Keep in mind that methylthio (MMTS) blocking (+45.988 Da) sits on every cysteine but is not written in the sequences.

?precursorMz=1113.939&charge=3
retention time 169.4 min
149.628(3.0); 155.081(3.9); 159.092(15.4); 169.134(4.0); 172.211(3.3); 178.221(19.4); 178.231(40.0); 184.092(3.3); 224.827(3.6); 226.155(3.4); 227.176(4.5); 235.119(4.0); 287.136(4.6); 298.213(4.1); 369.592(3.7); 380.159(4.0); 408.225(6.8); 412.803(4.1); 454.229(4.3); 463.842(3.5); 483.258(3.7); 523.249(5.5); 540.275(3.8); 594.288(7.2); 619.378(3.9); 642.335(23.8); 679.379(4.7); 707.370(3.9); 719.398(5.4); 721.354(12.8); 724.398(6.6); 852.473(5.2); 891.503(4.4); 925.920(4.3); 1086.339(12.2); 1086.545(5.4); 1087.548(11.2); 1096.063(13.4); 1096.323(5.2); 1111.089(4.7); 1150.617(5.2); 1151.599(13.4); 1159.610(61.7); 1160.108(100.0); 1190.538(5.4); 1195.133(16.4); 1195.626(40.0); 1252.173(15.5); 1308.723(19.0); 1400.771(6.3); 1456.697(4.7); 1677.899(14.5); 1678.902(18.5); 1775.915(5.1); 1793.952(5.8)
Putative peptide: GPVTNAAIILAPPSMLN[Deamidated]PEFRPSLPLPHFNK
Reliability: 0.35
Other candidates: -
Peak annotations: b2 155.08 | a3 226.16 | internal-II 227.18 | internal-PH 235.12 | internal-TNA 287.14 | internal-AII 298.21 | y3 408.23 | internal-PVTNA 483.26 | b6-NH3 523.25 | b6 540.28 | b7-NH3 594.29 | y5 642.34 | b8-NH3 707.37 | b8 724.40 | y7 852.47 | b21-NH3(2+) 1087.55 | b21(2+) 1096.06 | y20-NH3(2+) 1151.60 | y20(2+) 1160.11 | y21(2+) 1195.63 | y22(2+) 1252.17 | y23(2+) 1308.72 | y25(2+) 1400.77 | y14 1678.90 | y15-H2O 1775.92 | y15 1793.95

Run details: Taxon: Mus musculus. The protein sample was treated with trypsin for digestion. Fragmentation type: HCD.